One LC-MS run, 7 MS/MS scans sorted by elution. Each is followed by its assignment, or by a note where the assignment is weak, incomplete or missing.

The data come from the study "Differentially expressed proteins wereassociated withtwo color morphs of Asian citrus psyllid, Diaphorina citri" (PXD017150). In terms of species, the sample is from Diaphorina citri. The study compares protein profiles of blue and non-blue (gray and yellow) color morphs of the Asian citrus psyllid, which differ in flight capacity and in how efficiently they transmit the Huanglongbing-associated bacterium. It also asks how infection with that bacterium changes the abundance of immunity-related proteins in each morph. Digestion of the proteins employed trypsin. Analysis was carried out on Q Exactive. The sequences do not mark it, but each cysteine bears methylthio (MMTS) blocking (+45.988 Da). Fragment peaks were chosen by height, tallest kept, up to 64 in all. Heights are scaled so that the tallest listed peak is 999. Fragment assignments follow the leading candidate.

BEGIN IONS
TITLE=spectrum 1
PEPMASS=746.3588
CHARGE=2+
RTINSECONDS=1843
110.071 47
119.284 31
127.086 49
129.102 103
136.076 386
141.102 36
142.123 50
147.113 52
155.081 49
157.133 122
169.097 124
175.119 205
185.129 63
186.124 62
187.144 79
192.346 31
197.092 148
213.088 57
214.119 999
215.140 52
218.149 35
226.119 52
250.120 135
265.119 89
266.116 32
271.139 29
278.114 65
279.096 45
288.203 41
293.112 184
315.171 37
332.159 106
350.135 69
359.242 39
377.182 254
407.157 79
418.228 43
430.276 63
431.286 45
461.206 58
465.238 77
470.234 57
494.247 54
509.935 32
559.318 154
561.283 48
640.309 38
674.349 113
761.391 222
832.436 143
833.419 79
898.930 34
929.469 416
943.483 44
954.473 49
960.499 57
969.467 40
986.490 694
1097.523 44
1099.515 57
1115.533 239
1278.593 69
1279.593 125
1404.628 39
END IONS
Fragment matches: 175.12 y1 +R | 288.20 y2 +L | 359.24 y3 +A | 430.28 y4 +A | 559.32 y5 +E | 674.35 y6 +D | 929.47 y9 +PAS | 465.24 y9^2 | 986.49 y10 +G | 1115.53 y11 +E | 1278.59 y12 +Y | 214.12 b2 +VN | 377.18 b3 +Y | 969.47 y10-NH3 | 1097.52 y11-H2O | 197.09 b2-NH3 | 186.12 a2 | 127.09 GP-CO internal | 141.10 PA-CO internal | 155.08 GP internal | 157.13 AL-CO internal | 169.10 PA internal | 185.13 AL internal | 226.12 GPA internal | 250.12 NY-CO internal | 265.12 YE-CO internal | 278.11 NY internal | 293.11 YE internal | 350.14 YEG internal | 407.16 NYE internal | 136.08 Y immonium
Candidates, best first: {"VNYEGPASDEAALR": "99%"}
Theoretical neutral mass: 1490.7001 Da
Explained intensity: 72%

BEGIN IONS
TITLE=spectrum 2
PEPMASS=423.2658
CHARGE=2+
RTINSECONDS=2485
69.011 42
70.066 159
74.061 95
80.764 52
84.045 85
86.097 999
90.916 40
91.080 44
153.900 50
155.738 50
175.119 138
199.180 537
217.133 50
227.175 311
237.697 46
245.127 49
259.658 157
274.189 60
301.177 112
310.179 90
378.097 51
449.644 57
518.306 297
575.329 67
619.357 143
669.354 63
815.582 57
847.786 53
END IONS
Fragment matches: 175.12 y1 +R | 274.19 y2 +V | 518.31 y4 +PF | 259.66 y4^2 | 619.36 y5 +T | 310.18 y5^2 | 227.18 b2 +LL | 301.18 y5-H2O^2 | 199.18 a2 | 217.13 PF-CO internal | 245.13 PF internal | 70.07 P immonium | 74.06 T immonium | 86.10 L/I immonium
Candidates, best first: {"LLTPFVR": "95%"}
Theoretical neutral mass: 844.5171 Da
Explained intensity: 81%

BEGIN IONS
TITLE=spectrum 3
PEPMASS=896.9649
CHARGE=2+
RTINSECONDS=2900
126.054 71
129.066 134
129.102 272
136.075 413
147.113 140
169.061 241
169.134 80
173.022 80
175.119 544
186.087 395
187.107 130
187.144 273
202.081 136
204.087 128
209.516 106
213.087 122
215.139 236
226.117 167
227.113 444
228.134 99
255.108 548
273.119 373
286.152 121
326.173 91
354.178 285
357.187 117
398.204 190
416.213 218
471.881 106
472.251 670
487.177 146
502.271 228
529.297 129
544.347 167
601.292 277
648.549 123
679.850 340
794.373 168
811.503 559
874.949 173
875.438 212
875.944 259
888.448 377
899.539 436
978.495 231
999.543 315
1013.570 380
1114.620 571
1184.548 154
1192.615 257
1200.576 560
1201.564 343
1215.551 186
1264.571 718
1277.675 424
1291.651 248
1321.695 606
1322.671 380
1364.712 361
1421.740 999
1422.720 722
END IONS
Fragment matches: 175.12 y1 +R | 502.27 y4 +QAQ | 794.37 y6 +YE | 978.50 y8 +AL | 1192.62 y10 +TL | 472.25 b4 | 601.29 b5 +E | 999.54 b9 | 1291.65 b11 +YE | 286.15 y2-NH3 | 357.19 y3-NH3 | 227.11 b2-NH3 | 888.45 parent-NH3^2 | 136.08 Y immonium
Candidates, best first: {"SRLDETLALYEQAQR": "90%"}
Theoretical neutral mass: 1791.9115 Da
Explained intensity: 25%

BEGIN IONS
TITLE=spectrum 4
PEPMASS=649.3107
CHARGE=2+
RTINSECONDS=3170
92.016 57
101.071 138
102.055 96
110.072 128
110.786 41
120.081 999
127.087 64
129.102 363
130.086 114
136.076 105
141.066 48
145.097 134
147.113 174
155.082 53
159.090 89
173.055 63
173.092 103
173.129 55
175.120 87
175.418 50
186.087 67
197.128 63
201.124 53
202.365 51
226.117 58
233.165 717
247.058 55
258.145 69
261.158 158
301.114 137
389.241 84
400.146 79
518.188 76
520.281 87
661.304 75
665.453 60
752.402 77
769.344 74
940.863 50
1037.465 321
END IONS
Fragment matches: 147.11 y1 +K | 389.24 y3 +IE | 520.28 y4 +M | 1037.47 y8 | 261.16 b2 +FI | 129.10 y1-H2O | 130.09 y1-NH3 | 258.15 y2-H2O | 233.17 a2 | 173.13 IS-CO internal | 201.12 IS internal | 518.19 SDEW internal | 102.06 E immonium | 120.08 F immonium | 159.09 W immonium
Candidates, best first: {"FISDEWMIEK": "90%"}
Theoretical neutral mass: 1296.6060 Da
Explained intensity: 64%

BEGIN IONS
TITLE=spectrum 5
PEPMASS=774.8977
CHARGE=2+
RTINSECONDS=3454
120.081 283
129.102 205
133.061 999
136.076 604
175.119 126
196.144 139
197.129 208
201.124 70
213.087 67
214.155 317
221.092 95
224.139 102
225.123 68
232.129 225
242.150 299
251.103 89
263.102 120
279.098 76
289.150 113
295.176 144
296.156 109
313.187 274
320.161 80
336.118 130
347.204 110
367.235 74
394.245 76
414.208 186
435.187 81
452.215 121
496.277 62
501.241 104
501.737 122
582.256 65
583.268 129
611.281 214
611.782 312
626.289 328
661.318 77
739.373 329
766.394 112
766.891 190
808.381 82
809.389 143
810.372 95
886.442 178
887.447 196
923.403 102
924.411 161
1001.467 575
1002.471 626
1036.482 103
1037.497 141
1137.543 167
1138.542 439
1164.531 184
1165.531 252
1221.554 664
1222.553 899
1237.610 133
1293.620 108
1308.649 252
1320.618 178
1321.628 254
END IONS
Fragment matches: 175.12 y1 +R | 347.20 y3 +AT | 808.38 y7 | 923.40 y8 +D | 1036.48 y9 +L | 1137.54 y10 +T | 242.15 b2 +QL | 313.19 b3 +A | 224.14 b2-H2O | 225.12 b2-NH3 | 295.18 b3-H2O | 394.25 b4-H2O | 496.28 b5-NH3 | 214.16 a2
Candidates, best first: {"QLAVTLDQCAIATR": "99%"}
Theoretical neutral mass: 1547.7800 Da
Explained intensity: 15%

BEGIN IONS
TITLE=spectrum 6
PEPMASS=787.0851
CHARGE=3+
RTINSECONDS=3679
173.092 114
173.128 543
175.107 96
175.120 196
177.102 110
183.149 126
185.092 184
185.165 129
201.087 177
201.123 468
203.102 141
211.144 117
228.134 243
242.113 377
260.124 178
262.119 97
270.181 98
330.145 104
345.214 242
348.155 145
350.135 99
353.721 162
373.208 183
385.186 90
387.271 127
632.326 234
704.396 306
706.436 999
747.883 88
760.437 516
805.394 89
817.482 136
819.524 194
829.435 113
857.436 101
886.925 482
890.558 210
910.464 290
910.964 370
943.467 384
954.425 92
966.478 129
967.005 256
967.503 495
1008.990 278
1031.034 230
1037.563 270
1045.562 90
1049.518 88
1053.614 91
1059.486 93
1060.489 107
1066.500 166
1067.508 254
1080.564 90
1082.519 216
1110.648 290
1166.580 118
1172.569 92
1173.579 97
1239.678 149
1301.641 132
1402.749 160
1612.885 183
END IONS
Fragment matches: 175.12 y1 +R | 760.44 y6 | 201.12 b2 +SL | 704.40 b6 | 857.44 y7-H2O | 173.13 a2
Candidates, best first: {"SLVQLYQQAERPADPIEFVR": "60%", "anything else": "40%"}

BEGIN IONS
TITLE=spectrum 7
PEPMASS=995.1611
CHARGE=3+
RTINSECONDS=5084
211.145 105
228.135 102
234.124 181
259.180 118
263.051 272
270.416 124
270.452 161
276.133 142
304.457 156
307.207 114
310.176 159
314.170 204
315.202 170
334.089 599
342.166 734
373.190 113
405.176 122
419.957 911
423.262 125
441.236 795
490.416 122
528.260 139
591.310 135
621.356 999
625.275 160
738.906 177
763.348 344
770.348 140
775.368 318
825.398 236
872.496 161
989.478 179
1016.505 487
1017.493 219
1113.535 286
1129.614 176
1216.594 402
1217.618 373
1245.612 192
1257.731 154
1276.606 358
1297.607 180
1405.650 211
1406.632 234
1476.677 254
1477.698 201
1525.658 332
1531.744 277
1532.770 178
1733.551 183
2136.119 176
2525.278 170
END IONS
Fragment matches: 310.18 y2 +YK | 423.26 y3 +L | 621.36 y5 +PT | 1113.54 y9 | 1276.61 y10 +Y | 1405.65 y11 +E | 1476.68 y12 +A | 591.31 b5 | 872.50 b8 +PIA | 989.48 parent-NH3^3
Candidates, best first: {"YKLGEPIAVNFFQAEYDDYVPTLYK": "90%"}
Theoretical neutral mass: 2982.4691 Da
Explained intensity: 21%